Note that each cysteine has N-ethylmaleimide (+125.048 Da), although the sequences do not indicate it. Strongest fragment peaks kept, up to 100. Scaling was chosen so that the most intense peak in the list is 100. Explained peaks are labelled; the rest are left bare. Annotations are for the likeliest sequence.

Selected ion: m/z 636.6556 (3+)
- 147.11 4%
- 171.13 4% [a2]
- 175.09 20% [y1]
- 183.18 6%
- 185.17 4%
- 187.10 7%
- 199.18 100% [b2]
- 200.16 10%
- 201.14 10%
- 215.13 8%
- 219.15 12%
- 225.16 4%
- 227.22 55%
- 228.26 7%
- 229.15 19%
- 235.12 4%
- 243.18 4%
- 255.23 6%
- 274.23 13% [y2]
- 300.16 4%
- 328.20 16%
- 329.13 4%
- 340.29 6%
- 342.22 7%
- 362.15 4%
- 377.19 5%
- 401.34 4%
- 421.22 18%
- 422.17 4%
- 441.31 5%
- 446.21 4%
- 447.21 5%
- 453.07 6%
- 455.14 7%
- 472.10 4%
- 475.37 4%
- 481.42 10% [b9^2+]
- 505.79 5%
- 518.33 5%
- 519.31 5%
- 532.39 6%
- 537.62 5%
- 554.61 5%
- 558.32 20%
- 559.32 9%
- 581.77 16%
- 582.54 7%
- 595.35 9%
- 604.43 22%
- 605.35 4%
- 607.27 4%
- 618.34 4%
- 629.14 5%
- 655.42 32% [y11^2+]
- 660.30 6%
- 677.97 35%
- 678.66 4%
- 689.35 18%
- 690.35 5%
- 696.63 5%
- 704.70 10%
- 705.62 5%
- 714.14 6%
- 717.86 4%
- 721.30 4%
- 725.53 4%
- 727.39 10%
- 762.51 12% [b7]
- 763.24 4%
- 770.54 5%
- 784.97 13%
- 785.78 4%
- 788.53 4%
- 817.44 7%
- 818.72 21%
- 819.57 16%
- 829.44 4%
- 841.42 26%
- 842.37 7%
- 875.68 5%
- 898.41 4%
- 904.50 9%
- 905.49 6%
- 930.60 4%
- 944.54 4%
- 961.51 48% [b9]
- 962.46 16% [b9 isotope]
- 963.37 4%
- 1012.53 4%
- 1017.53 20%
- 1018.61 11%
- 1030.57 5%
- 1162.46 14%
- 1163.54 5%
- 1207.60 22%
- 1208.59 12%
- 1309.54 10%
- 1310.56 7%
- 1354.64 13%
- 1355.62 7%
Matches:
1. VVPSDTYQAQAM[Oxidation]VDIVR, probability 99%
Molecular formula: C82H134N22O28S; Calculated mass: 1906.9459 Da; Mass error: -0.5 ppm; Intensity explained: 24%; Bond coverage: 6 of 16; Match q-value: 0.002; Precursor neutral mass: 1906.945 Da; Residues whose order the peaks leave open: P3-T6, Q8-A9, Q10-I15

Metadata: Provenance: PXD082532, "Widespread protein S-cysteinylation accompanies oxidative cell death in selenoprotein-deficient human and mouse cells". Organisms in this study: Homo sapiens and Mus musculus. The study asks whether disrupting selenocysteine metabolism upstream of GPX4 drives oxidative cell death, measuring protein S-cysteinylation. PSTK-knockout human HT-1080 cells and Txnrd1-knockout mouse Pfa1 cells were treated with or without buthionine sulfoximine to deplete glutathione, in the presence of liproxstatin-1, and cysteinylated, NEM-capped and unmodified cysteines were quantified in the same run. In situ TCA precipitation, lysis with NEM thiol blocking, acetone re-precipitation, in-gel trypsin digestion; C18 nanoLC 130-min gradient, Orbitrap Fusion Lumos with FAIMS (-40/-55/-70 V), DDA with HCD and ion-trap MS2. Conditions of this sample: extract: in-gel tryptic digest. The proteins underwent trypsin digestion. Instrument: Orbitrap Fusion Lumos; fragmentation: HCD. MS2 resolution: low (0.5 m/z tolerance).